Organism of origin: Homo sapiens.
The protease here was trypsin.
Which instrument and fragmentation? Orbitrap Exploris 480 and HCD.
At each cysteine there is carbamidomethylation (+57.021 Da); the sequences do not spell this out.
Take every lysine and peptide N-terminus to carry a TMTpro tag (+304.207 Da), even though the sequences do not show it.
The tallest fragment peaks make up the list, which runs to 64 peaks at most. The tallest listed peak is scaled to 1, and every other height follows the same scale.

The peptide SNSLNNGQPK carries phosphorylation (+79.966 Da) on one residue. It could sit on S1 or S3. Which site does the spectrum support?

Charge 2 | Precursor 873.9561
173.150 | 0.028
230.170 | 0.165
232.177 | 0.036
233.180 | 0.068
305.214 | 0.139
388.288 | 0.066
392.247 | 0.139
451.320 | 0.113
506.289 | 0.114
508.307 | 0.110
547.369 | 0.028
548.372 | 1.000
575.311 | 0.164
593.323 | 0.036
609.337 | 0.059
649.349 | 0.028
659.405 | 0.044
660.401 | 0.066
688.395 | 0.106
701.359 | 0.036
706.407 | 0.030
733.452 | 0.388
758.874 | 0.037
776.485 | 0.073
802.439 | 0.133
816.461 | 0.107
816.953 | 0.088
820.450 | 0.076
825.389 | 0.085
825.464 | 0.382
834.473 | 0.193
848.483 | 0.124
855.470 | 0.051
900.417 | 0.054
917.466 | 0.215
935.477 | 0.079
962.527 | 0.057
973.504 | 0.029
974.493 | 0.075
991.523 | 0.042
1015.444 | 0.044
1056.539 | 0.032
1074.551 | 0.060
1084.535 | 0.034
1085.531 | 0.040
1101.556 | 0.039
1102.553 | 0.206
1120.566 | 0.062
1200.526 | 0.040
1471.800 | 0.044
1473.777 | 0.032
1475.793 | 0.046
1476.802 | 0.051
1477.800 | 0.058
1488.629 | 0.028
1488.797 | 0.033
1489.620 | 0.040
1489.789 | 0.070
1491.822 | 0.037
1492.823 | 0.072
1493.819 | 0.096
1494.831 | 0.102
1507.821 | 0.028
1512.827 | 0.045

The residue carrying it is S3: SNS[+79.9663]LNNGQPK. Putting the modification on S3 matches b1 at 392.247 and b2 at 506.289; putting it on S1 does not.

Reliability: high
Matched peaks: 305.21 is whole tag, 392.25 is b1, 451.32 is y1, 506.29 is b2, 548.37 is y2, 575.31 is b3-H3PO4, 659.41 is y3-NH3, 688.40 is b4-H3PO4, 733.45 is y4, 802.44 is b5-H3PO4, 900.42 is b5, 973.50 is b7-H3PO4, 1101.56 is b8-H3PO4